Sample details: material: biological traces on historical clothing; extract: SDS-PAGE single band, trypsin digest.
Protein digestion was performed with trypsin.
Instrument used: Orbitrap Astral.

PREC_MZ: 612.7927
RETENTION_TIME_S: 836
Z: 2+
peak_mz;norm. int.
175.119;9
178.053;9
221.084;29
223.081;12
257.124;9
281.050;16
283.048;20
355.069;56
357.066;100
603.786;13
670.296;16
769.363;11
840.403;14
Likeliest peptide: QGAQAVTC(+57.02)AYR
Confidence: confident, 99%
Mods: carbamidomethylation on C8 | Precursor error: -0.7 ppm | Intensity explained: 23% | Cleavages seen: 5 of 10 | Order taken from the database: Q1-A3, T7-Y10
Ions assigned:
670.296	y5+
840.403	y7+
603.786	precursor-H2O++
769.363	y6+
257.124	b3+
175.119	y1+